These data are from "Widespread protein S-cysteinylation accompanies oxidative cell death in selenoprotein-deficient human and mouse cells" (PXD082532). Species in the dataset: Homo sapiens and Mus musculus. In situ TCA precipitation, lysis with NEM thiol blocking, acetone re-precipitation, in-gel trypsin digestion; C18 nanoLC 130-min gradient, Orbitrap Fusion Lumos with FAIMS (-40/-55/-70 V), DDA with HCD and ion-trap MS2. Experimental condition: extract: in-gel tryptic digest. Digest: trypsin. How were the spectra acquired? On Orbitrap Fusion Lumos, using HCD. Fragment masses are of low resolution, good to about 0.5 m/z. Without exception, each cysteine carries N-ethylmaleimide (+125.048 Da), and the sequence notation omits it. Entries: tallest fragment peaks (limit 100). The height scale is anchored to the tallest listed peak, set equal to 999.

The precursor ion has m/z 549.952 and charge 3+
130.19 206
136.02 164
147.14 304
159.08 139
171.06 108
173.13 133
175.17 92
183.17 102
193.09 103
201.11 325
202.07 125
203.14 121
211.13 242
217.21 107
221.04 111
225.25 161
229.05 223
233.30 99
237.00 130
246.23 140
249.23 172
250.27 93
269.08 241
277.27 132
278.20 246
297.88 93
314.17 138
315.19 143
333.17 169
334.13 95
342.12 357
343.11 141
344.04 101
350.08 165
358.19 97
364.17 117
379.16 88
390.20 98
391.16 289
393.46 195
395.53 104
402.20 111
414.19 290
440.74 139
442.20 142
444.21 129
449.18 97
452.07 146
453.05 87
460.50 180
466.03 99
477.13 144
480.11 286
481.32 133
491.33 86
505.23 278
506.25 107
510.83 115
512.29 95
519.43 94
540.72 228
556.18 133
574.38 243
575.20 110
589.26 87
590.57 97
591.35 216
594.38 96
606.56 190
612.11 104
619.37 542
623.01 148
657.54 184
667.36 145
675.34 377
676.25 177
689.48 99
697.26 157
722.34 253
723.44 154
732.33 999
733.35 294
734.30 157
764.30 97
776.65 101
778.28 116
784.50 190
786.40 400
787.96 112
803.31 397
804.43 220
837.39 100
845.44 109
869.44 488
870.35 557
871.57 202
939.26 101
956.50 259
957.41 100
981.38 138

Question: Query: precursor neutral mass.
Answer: The expression (m/z − 1.00728) × 3 evaluates to 1646.834 Da.

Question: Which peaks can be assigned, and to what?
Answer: 136.02 immonium Y | 147.14 y1 | 201.11 a1 | 246.23 y2 | 314.17 a2 | 342.12 b2 | 402.20 y8^2 | 414.19 y4 | 505.23 b3 | 506.25 b3 iso1 | 574.38 b9^2 | 619.37 b4 | 675.34 y7 | 676.25 y7 iso1 | 732.33 b5 | 733.35 b5 iso1 | 786.40 y8-17 | 803.31 y8 | 804.43 y8 iso1 | 845.44 b6

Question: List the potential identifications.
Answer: CIYNLLQSSSPAVK, 99%

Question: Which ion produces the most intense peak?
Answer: m/z 732.33 represents b5, namely the first 5 residues (CIYNL), charge 1+.

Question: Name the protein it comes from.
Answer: Coatomer subunit beta (COPB1, P53618, Homo sapiens), residues 248 to 261; it is shared, with other genes numbering 1.

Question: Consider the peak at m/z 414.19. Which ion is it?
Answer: m/z: 414.19 | Ion: y4 | Description: the last 4 residues (PAVK), charge 1+

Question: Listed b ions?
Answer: b2, b3, b4, b5, b6 and b9.